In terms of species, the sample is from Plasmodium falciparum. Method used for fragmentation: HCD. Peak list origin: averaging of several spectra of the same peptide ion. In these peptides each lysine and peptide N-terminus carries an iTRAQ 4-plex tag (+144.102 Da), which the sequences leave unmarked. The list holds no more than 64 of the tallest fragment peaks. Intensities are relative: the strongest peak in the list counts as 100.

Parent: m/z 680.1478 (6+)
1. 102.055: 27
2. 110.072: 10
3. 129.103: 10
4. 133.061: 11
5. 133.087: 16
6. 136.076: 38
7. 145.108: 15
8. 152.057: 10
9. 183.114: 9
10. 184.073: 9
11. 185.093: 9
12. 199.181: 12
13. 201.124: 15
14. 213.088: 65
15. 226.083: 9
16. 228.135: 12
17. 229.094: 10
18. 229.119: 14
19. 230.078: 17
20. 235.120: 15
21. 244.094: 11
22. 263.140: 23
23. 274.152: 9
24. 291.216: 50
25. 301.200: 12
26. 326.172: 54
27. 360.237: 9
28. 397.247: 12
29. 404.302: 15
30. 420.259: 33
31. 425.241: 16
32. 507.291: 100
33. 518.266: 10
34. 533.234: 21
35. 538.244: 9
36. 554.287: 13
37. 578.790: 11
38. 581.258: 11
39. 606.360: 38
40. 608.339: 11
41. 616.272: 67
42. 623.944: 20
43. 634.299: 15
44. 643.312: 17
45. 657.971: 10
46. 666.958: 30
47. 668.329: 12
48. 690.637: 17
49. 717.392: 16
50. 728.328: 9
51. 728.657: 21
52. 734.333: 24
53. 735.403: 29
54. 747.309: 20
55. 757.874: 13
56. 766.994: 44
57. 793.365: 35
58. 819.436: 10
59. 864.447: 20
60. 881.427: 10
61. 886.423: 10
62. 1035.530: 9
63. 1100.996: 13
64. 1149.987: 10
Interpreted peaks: 420.259 [y2 +KE] | 507.291 [y3 +S] | 606.360 [y4 +V] | 735.403 [y5 +E] | 864.447 [y6 +E] | 274.152 [b1 +E] | 533.234 [b4 +SGD] | 538.244 [b11+++] | 581.258 [b12+++ +E] | 623.944 [b13+++ +Q] | 666.958 [b14+++ +E] | 690.637 [b15+++ +A] | 728.657 [b16+++ +N] | 1149.987 [b17++ +D] | 766.994 [b17+++] | 717.392 [y5-H2O] | 668.329 [y10-H2O++] | 616.272 [b5-H3PO4] | 757.874 [b11-H3PO4++] | 886.423 [b13-H3PO4++] | 1100.996 [b17-H3PO4++] | 185.093 [int PD-CO] | 201.124 [int DL-CO] | 213.088 [int PD] | 226.083 [int EN-H2O] | 229.119 [int DL] | 230.078 [int ND] | 244.094 [int EN] | 326.172 [int PDL] | 360.237 [int SK] | 425.241 [int VPDL] | 554.287 [int PDLVE] | 102.055 [immonium E] | 145.108 [intact tag]
Rank 1: ESGDT[+79.9663]PKREEDEQEANDVPDLVENFEEVSKE
Confidence: near certain, 98%
Theoretical neutral mass: 4074.8432 Da
Bond coverage: 14 of 30
Order not fixed by the main ion series: S2-D4, T5-D11, V18-F25, K30-E31